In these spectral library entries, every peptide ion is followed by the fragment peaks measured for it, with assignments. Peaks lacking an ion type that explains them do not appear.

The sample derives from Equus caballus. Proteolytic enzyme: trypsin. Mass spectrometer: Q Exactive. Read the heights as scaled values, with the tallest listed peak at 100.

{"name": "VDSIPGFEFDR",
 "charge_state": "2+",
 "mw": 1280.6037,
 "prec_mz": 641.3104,
 "ms2": [[155.081,20,"int. PG"],[158.092,5,"y1-NH3"],[175.119,82,"y1"],[187.108,16,"a2"],[203.066,13,"int. DS"],[215.103,68,"b2"],[284.124,76,"b3-H2O"],[302.134,51,"b3"],[437.214,11,"y3"],[770.348,18,"y6"],[867.400,100,"y7"]]}
ID confidence: 99%

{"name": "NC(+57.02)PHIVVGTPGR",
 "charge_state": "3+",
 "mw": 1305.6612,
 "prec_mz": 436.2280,
 "ms2": [[133.043,16,"Imm-C(cam)"],[158.093,22,"y1-NH3"],[165.100,16,"y3++"],[175.119,86,"y1"],[215.114,8,"y2-NH3"],[232.141,22,"y2"],[240.134,14,"int. VGT-H2O"],[247.086,8,"a2"],[258.145,56,"int. VGT"],[275.081,19,"b2"],[312.167,58,"y3-NH3"],[329.193,100,"y3"],[348.203,27,"int. PHI"],[395.150,9,"int. C(+57.02)PH"],[430.242,15,"y4"],[447.271,11,"int. PHIV"],[469.252,44,"y5-H2O"],[487.263,97,"y5"],[492.163,16,"b4-NH3"],[568.319,12,"y6-H2O"],[586.331,69,"y6"],[594.283,12,"a5"],[605.250,8,"b5-NH3"],[622.276,15,"b5"],[685.399,63,"y7"],[704.318,7,"b6-NH3"],[721.347,8,"b6"],[798.484,39,"y8"]]}
ID confidence: 99%